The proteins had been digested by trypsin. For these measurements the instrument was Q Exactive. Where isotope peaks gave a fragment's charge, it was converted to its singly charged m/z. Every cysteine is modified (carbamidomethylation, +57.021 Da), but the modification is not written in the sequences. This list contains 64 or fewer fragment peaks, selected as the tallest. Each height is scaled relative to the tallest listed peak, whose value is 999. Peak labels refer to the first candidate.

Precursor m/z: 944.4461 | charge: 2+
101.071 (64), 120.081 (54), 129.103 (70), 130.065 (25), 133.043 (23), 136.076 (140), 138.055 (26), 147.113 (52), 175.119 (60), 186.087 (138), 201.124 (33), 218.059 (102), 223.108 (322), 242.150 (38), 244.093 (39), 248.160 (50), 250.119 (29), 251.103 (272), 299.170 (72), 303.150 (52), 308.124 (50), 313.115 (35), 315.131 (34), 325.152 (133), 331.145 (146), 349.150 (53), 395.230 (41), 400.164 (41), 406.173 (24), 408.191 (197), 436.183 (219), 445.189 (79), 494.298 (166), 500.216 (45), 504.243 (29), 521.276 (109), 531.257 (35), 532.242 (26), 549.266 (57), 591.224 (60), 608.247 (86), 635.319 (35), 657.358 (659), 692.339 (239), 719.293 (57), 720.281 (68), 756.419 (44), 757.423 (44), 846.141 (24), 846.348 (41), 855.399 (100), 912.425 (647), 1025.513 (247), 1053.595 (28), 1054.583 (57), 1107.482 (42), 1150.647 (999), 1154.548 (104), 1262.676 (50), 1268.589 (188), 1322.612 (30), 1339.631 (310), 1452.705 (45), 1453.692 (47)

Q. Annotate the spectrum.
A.
y_1 +K	147.113
y_2 +T	248.160
y_3 +C	408.191
y_4 +L	521.276
y_5 +N	635.319
y_6 +G	692.339
y_7 +Y	855.399
y_8 +G	912.425
y_9 +I	1025.513
y_10 +E	1154.548
y_11 +N	1268.589
y_12 +A	1339.631
y_13 +I	1452.705
b_2 +SY	251.103
b_3 +G	308.124
b_4 +Q	436.183
b_5 +I	549.266
y_1-H2O	129.103
y_12-NH3	1322.612
b_5-H2O	531.257
b_5-NH3	532.242
a_2	223.108
internal GQ	186.087
internal QI	242.150
internal NE	244.093
internal GQI	299.170
internal ANE	315.131
internal YGQ	349.150
internal GNLC	445.189
imm(Q)	101.071
imm(C(cam))	133.043
imm(Y)	136.076

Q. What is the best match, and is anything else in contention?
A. SYGQIANEIGYGNLCTK (0.99)

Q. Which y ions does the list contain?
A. y1, y2, y3, y4, y5, y6, y7, y8, y9, y10, y11, y12 and y13.

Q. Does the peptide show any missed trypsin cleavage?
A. Zero.